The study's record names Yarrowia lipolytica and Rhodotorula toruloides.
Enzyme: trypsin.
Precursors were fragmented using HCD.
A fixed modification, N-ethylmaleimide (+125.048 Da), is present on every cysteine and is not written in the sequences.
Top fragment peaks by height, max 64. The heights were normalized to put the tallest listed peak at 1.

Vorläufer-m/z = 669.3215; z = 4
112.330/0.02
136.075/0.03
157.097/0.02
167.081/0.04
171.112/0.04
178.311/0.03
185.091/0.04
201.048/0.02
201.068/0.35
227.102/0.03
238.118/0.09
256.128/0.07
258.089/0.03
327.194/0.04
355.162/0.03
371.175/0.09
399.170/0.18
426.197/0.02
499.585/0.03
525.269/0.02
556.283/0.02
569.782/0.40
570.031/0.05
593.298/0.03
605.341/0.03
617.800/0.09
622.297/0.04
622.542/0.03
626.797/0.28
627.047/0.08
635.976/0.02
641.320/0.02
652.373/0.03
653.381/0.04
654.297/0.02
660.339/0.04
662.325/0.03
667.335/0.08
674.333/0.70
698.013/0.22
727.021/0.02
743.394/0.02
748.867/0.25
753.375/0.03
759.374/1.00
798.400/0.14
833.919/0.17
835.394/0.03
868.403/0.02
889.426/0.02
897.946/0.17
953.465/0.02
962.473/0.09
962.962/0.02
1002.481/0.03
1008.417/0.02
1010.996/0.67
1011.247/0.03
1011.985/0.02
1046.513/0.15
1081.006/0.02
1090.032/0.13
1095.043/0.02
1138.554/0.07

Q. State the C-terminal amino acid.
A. It is arginine (R).

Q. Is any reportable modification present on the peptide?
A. No.

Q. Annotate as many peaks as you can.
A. imm(Y) at 136.08; internal-PS-CO at 157.10; internal-PS-H2O at 167.08; b2 at 171.11; internal-PS at 185.09; internal-PE at 227.10; internal-PSA-H2O at 238.12; internal-PSA at 256.13; y5(2+) at 327.19; internal-PEQ at 355.16; a3 at 371.18; b3 at 399.17; internal-APEQ at 426.20; y12(3+) at 499.59; internal-PEQAV at 525.27; y14(3+) at 556.28; y20(4+) at 569.78; y20(4+) 13C at 570.03; y10(2+) at 617.80; y21(4+) at 626.80; y21(4+) 13C at 627.05; y5 at 653.38; b6 at 654.30; y11(2+) at 667.34; y17(3+) at 674.33; y18(3+) at 698.01; y19(3+) at 727.02; y12(2+) at 748.87; y20(3+) at 759.37; y13(2+) at 798.40; y14(2+) at 833.92; y21(3+) at 835.39; y15-NH3(2+) at 889.43; y15(2+) at 897.95; y16-H2O(2+) at 953.47; y16(2+) at 962.47; y17-NH3(2+) at 1002.48; y17(2+) at 1011.00; y18(2+) at 1046.51; y19(2+) at 1090.03; y20(2+) at 1138.55

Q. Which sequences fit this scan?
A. LGCPSAPEQAVYVHEEADRPQPR - 99%